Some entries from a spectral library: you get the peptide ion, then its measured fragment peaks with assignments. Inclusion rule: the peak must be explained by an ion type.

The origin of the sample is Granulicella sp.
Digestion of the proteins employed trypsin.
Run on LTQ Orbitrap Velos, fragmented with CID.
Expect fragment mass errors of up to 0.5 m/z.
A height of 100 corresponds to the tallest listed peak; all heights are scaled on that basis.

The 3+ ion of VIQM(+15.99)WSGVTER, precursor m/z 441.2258
185.2	13 a2;
213.2	18 b2;
281.3	16 y5^2+;
304.0	11 y2;
337.9	20 b5^2+;
381.4	74 b6^2+;
405.2	100 y3;
406.2	15 y3 isotope;
409.8	11 b7^2+;
459.3	22 b8^2+;
488.3	10 b4;
504.3	22 y4;
510.1	17 b9^2+;
555.2	23 y9^2+;
561.3	100 y5;
562.3	29 y5 isotope;
648.5	15 y6;
674.3	19 b5;
818.5	39 b7;
819.5	16 b7 isotope
Confidence in the match: 99%

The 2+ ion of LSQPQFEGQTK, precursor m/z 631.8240
311.2	8 b3-H2O;
329.2	2 b3;
433.2	9 y4;
434.3	2 y4 isotope;
467.8	9 y8^2+;
522.9	28 y9-H2O^2+;
531.9	19 y9^2+;
554.2	4 b5;
562.4	6 y5;
575.5	4 y10^2+;
623.0	22 p-H2O^2+;
701.4	3 b6;
709.4	7 y6;
710.5	2 y6 isotope;
812.5	4 b7-H2O;
830.6	5 b7;
837.6	2 y7;
916.5	3 y8-H2O;
934.5	100 y8;
935.5	38 y8 isotope;
1015.5	3 b9;
1116.5	2 b10
Confidence in the match: 99%

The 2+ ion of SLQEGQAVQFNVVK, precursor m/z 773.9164
246.2	11 y2;
459.4	23 y4;
606.5	46 y5;
607.5	14 y5 isotope;
625.4	12 b6-H2O;
665.0	42 y12-H2O^2+;
673.8	51 y12^2+;
697.3	15 b7-NH3;
714.4	33 b7;
734.4	100 y6;
735.5	41 y6 isotope;
795.5	20 b8-H2O;
796.5	9 b8-H2O isotope;
813.4	26 b8;
814.4	10 b8 isotope;
833.6	75 y7;
834.5	21 y7 isotope;
904.5	68 y8;
905.7	24 y8 isotope;
941.5	24 b9;
942.5	11 b9 isotope;
1032.8	25 y9;
1071.6	11 b10-NH3;
1088.6	11 b10;
1089.7	50 y10;
1090.5	27 y10 isotope;
1202.6	14 b11;
1218.7	33 y11;
1219.7	30 y11 isotope;
1301.7	18 b12;
1400.9	24 b13;
1401.8	13 b13 isotope
Confidence in the match: 99%

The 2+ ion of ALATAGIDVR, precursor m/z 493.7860
185.1	9 b2;
274.2	14 y2;
339.2	3 b4-H2O;
357.2	10 b4;
389.2	11 y3;
400.3	5 a5;
401.8	10 y8^2+;
410.3	19 b5-H2O;
411.2	2 b5-H2O isotope;
428.3	20 b5;
429.3	1 b5 isotope;
458.5	2 y9^2+;
467.3	6 b6-H2O;
484.9	100 p-H2O^2+;
502.4	6 y4;
559.4	64 y5;
560.5	7 y5 isotope;
580.4	4 b7-H2O;
598.3	7 b7;
599.3	1 b7 isotope;
630.5	32 y6;
631.4	2 y6 isotope;
695.4	8 b8-H2O;
696.5	2 b8-H2O isotope;
713.4	8 b8;
731.5	27 y7;
732.5	4 y7 isotope;
802.5	43 y8;
803.5	5 y8 isotope
Confidence in the match: 99%